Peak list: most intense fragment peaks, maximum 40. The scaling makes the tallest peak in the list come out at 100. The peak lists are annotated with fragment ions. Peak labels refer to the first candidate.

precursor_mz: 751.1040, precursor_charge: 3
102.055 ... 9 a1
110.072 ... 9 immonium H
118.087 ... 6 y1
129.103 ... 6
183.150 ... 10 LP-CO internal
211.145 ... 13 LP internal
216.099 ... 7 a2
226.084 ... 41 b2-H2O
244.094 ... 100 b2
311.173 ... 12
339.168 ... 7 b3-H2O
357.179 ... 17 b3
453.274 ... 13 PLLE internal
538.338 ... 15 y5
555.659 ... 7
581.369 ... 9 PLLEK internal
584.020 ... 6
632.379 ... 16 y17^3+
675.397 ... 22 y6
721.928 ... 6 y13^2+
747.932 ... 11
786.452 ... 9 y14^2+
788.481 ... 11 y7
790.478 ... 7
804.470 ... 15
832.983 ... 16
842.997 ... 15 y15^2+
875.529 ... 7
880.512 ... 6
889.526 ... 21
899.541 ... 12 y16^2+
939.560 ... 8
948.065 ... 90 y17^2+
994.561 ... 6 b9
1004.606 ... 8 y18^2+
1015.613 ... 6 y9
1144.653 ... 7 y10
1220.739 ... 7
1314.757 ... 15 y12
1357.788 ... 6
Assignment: ENLPLLEKGIENLIHHIGIV
Match confidence: high, 99%
Molecular formula: C103H171N27O29
Monoisotopic mass: 2250.2736 Da
Explained intensity: 78%
Backbone bonds with an ion: 14 of 19
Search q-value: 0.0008
From protein: Formate--tetrahydrofolate ligase (fhs, A0A1M6DXT7)
Residues: 377-396
Neutral mass: 2250.290 Da
Order taken from the database: E1-N2, N12-L13, H16-I19

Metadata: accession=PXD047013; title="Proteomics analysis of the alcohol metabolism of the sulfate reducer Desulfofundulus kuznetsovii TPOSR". Taxonomy: Desulfofundulus sp. TPOSR. Sample conditions: strain: TPOSR (DSM 110707); genome: GCF_011393055.1; material: cells; treatment: methanol (20 mM) as electron donor; time: mid-exponential phase. Proteins were cut into peptides with trypsin. Instrument = Orbitrap Exploris 480; fragmentation = HCD.